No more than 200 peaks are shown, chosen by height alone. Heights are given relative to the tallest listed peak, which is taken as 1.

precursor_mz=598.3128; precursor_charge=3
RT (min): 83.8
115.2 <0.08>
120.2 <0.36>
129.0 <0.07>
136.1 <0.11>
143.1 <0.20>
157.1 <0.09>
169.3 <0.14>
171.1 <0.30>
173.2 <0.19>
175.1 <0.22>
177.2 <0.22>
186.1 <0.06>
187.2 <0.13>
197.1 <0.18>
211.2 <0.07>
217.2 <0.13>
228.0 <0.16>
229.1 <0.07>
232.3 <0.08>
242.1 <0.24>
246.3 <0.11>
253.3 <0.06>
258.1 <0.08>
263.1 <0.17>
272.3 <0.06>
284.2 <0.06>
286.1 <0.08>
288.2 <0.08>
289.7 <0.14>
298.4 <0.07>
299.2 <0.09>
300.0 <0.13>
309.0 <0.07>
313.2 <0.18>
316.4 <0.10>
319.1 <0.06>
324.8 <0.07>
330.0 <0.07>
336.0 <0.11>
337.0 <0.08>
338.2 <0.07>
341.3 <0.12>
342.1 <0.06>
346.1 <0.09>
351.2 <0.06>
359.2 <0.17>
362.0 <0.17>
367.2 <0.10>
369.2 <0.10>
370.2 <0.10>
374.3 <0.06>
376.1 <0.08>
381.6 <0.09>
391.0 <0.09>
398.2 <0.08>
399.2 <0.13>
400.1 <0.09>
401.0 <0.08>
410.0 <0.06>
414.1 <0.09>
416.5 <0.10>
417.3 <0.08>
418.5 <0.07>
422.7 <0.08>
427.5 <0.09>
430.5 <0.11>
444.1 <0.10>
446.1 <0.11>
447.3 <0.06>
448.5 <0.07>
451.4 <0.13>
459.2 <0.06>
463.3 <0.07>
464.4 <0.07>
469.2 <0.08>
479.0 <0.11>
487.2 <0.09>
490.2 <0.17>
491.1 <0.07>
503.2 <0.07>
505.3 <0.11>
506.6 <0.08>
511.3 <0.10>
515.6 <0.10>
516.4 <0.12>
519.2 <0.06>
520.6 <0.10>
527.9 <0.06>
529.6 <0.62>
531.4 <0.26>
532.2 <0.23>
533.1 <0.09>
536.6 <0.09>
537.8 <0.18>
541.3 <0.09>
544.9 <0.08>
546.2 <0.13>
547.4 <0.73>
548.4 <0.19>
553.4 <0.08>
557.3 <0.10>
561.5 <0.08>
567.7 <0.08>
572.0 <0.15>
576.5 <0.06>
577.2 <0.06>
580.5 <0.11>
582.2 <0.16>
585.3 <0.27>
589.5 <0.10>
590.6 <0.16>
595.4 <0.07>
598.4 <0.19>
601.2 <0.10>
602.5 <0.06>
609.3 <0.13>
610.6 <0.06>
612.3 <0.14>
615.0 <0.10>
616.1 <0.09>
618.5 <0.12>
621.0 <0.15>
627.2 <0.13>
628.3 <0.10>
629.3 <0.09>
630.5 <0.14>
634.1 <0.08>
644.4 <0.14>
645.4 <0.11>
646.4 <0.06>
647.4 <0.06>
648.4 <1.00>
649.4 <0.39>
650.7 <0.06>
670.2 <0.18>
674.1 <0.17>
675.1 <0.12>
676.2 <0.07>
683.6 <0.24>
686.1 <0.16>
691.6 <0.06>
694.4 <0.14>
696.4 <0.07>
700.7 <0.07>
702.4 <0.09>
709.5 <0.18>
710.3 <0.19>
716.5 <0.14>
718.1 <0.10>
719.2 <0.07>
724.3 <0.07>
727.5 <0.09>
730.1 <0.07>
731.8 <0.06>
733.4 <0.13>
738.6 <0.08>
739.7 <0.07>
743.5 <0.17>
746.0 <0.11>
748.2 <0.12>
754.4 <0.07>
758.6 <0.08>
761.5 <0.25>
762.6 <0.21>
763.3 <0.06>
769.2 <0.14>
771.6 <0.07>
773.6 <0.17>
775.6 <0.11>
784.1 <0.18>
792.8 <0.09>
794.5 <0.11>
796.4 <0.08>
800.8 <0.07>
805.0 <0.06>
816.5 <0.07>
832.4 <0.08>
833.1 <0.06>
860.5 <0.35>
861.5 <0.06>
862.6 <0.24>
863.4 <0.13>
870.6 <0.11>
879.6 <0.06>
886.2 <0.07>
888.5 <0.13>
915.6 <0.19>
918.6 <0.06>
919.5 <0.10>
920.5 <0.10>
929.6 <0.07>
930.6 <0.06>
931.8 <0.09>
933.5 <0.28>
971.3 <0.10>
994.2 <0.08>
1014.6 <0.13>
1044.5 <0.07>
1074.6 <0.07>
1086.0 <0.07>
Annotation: 648.4 y6 | 547.4 y5 | 649.4 y6 M+1 | 120.2 immonium F | 860.5 b9 | 171.1 b2 | 933.5 y9 | 761.5 y7 | 242.1 b3 | 862.6 y8 | 175.1 y1 | 143.1 a2 | 548.4 y5 M+1 | 359.2 y3 | 863.4 y8 M+1 | 341.3 b4 or y3-18 | 246.3 y2 | 718.1 b15^2 or y14-18^2 | 589.5 y11^2 | 469.2 b6 | 398.2 b5 | 861.5 b9 M+1
Putative peptide: VAAVGAFDEATITGMIAR (confident)
Modified residues: none; Chemical formula: C78H129N21O25S; Theoretical neutral mass: 1791.9189 Da; Error: -1.3 ppm; Cleavages seen: 13 of 17; Stretches of unproven order: V1-A2, V4-G5, D8-E9, G14-M15

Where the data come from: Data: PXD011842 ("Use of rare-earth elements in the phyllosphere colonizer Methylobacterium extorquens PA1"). The biological material was derived from Methylorubrum extorquens PA1. Recorded for this sample: strain: PA1; material: bacterial cells. The proteins had been digested by trypsin. Setup: Orbitrap Fusion, HCD. MS2 resolution: low (0.5 m/z tolerance).